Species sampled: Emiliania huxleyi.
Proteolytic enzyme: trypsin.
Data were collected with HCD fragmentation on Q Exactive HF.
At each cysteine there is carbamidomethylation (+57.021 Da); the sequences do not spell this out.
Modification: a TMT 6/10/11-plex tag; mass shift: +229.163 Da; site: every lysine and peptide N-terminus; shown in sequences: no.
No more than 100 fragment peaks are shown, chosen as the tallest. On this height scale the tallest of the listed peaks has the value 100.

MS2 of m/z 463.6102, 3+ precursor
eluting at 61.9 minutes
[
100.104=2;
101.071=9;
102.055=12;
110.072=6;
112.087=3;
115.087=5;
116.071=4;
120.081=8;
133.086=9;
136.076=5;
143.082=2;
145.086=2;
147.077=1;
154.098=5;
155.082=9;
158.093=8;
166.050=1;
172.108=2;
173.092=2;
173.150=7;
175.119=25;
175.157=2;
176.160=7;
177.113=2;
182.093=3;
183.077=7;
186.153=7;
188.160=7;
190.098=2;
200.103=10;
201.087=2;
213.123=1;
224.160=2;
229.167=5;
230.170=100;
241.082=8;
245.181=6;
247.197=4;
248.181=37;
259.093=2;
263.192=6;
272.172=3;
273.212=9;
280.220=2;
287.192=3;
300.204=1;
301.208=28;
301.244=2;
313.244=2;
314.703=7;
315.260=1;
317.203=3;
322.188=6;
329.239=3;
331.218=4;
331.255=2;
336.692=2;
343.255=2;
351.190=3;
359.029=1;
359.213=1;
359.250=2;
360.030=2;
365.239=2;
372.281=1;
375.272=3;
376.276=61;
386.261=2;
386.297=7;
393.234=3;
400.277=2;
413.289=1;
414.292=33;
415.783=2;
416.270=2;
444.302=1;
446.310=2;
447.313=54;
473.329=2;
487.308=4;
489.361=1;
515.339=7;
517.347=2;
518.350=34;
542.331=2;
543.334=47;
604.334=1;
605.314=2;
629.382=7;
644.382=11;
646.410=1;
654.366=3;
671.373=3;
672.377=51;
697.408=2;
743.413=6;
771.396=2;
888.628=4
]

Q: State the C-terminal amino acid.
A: Lysine, written K.

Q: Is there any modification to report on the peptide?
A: None to report.

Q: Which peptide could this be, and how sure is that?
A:
- ALEEAQAAK - very high, 99%

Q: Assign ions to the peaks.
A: immonium Q (101.071); immonium E (102.055); AA-CO internal (115.087); AA internal (143.082); AQ-CO internal (172.108); EA-CO internal (173.092); EA-H2O internal (183.077); AQ internal (200.103); EA internal (201.087); y(2) 2+ (224.160); tag ion (230.170); EE-H2O internal (241.082); EE internal (259.093); a(1) (273.212); b(1) (301.208); y(1)-NH3 (359.250); y(1) (376.276); a(2) (386.297); b(2) (414.292); y(2) (447.313); a(3) (515.339); y(3) (518.350); b(3) (543.334); y(4)-NH3 (629.382); a(4) (644.382); y(4) (646.410); b(4)-H2O (654.366); b(4) (672.377); b(5) (743.413)

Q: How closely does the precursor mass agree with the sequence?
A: Theory gives m/z 463.6098; the error is then +0.8 ppm.

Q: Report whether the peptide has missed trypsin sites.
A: No site was missed.

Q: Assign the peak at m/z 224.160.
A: Ion y(2) 2+ is the peak at m/z 224.160: the last 2 residues (AK), charge 2+.

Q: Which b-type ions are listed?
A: b1, b2, b3, b4 and b5.